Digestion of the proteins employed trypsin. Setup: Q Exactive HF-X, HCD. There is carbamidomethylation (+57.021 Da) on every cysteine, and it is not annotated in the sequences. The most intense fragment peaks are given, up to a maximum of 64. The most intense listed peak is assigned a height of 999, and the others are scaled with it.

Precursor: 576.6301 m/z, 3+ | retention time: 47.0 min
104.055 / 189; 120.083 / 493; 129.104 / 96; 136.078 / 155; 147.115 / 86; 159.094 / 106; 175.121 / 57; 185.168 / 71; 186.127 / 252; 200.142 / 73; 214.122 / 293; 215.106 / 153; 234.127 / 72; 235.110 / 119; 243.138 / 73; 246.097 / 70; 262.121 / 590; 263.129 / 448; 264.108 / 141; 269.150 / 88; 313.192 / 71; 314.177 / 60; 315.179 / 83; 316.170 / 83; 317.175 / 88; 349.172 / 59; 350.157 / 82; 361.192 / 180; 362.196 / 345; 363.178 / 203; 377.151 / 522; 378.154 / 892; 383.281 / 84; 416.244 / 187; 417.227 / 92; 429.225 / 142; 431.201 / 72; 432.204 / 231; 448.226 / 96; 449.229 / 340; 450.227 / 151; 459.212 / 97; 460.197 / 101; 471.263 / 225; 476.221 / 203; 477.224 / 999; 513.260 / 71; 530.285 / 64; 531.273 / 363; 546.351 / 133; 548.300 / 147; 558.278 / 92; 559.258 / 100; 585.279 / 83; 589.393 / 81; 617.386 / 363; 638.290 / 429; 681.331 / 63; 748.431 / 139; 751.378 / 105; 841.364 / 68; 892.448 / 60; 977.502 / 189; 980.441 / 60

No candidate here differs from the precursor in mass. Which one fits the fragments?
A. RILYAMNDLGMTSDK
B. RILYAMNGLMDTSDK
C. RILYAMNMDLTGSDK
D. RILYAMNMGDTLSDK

A: RILYAMNDLGMTSDK. In terms of matched b and y ions, the counts are 10 for A, 8 for B, 7 for C and 7 for D.

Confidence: confident, 99%
What each peak is:
104.055 imm. M
129.104 y1-H2O
136.078 imm. Y
147.115 y1
383.281 b3
450.227 y4
546.351 b4
589.393 a5
617.386 b5
638.290 y6
748.431 b6
751.378 y7
977.502 b8
980.441 y9